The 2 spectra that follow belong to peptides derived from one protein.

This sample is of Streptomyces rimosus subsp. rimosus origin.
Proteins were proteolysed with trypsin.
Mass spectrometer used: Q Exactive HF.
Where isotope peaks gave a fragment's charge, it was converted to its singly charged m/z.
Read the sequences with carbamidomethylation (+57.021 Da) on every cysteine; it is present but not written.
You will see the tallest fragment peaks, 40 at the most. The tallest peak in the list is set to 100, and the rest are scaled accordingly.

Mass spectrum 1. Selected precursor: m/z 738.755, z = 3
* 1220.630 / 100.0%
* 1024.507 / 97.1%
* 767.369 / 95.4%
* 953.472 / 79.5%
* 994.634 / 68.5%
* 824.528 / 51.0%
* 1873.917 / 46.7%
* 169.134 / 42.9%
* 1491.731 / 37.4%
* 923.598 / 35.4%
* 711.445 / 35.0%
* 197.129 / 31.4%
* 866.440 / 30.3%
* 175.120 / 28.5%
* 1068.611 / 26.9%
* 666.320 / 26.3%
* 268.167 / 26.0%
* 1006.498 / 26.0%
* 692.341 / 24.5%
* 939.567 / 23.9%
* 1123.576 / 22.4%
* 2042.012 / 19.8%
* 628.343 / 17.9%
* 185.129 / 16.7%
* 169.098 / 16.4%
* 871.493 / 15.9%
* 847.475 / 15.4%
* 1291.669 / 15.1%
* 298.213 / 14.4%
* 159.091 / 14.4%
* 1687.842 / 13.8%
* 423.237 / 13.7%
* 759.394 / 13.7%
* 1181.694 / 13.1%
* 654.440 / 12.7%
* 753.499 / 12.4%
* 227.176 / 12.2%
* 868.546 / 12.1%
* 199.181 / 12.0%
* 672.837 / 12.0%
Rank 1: KVLAGLELVAPVASVTNEFTR
Estimated confidence: almost certain
Peak assignments:
* 1220.630 / 100.0% (y11)
* 1024.507 / 97.1% (y9)
* 767.369 / 95.4% (y6)
* 953.472 / 79.5% (y8)
* 994.634 / 68.5% (b10)
* 824.528 / 51.0% (b8)
* 1873.917 / 46.7% (none)
* 169.134 / 42.9% (internal PV-CO)
* 1491.731 / 37.4% (none)
* 923.598 / 35.4% (b9)
* 711.445 / 35.0% (b7)
* 197.129 / 31.4% (internal PV)
* 866.440 / 30.3% (y7)
* 175.120 / 28.5% (y1)
* 1068.611 / 26.9% (none)
* 666.320 / 26.3% (y5)
* 268.167 / 26.0% (internal VAP)
* 1006.498 / 26.0% (y9-H2O)
* 692.341 / 24.5% (none)
* 939.567 / 23.9% (none)
* 1123.576 / 22.4% (y10)
* 2042.012 / 19.8% (none)
* 628.343 / 17.9% (none)
* 185.129 / 16.7% (internal LA)
* 169.098 / 16.4% (internal AP)
* 871.493 / 15.9% (none)
* 847.475 / 15.4% (none)
* 1291.669 / 15.1% (y12)
* 298.213 / 14.4% (none)
* 159.091 / 14.4% (none)
* 1687.842 / 13.8% (none)
* 423.237 / 13.7% (y3)
* 759.394 / 13.7% (none)
* 1181.694 / 13.1% (none)
* 654.440 / 12.7% (none)
* 753.499 / 12.4% (none)
* 227.176 / 12.2% (none)
* 868.546 / 12.1% (none)
* 199.181 / 12.0% (none)
* 672.837 / 12.0% (none)

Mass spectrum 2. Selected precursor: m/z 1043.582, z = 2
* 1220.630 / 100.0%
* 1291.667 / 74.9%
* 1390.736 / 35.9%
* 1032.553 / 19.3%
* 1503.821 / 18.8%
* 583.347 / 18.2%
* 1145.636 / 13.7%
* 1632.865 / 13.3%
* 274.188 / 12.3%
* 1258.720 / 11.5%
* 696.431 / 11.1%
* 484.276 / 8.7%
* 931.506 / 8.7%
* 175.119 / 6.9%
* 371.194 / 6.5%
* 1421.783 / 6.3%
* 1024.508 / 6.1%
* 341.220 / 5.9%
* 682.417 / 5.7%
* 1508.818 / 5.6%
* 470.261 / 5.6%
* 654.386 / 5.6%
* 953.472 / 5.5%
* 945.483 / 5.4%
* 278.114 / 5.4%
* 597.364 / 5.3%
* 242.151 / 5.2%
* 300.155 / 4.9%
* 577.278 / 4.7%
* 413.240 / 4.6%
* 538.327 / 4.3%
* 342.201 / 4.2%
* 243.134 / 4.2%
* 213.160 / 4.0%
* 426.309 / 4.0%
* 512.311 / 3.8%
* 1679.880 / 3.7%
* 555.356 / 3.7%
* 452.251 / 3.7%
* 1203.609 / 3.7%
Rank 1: VLAGLELVAPVASVTNEFTR
Estimated confidence: almost certain
Peak assignments:
* 1220.630 / 100.0% (y11)
* 1291.667 / 74.9% (y12)
* 1390.736 / 35.9% (y13)
* 1032.553 / 19.3% (none)
* 1503.821 / 18.8% (y14)
* 583.347 / 18.2% (b6)
* 1145.636 / 13.7% (none)
* 1632.865 / 13.3% (y15)
* 274.188 / 12.3% (none)
* 1258.720 / 11.5% (none)
* 696.431 / 11.1% (b7)
* 484.276 / 8.7% (none)
* 931.506 / 8.7% (none)
* 175.119 / 6.9% (y1)
* 371.194 / 6.5% (internal AGLE)
* 1421.783 / 6.3% (none)
* 1024.508 / 6.1% (y9)
* 341.220 / 5.9% (b4)
* 682.417 / 5.7% (none)
* 1508.818 / 5.6% (none)
* 470.261 / 5.6% (none)
* 654.386 / 5.6% (none)
* 953.472 / 5.5% (y8)
* 945.483 / 5.4% (none)
* 278.114 / 5.4% (none)
* 597.364 / 5.3% (none)
* 242.151 / 5.2% (internal LAG)
* 300.155 / 4.9% (internal GLE)
* 577.278 / 4.7% (none)
* 413.240 / 4.6% (internal GLEL)
* 538.327 / 4.3% (none)
* 342.201 / 4.2% (internal ELV)
* 243.134 / 4.2% (internal LE)
* 213.160 / 4.0% (b2)
* 426.309 / 4.0% (none)
* 512.311 / 3.8% (none)
* 1679.880 / 3.7% (none)
* 555.356 / 3.7% (none)
* 452.251 / 3.7% (none)
* 1203.609 / 3.7% (y11-NH3)

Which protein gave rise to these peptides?
D-lactate dehydrogenase (cytochrome) (SRIMR7_04535, A0ABY3YUR1).

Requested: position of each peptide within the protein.
KVLAGLELVAPVASVTNEFTR (378-398), VLAGLELVAPVASVTNEFTR (379-398).

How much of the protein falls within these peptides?
Sequence coverage is 2% (21 of 985 residues).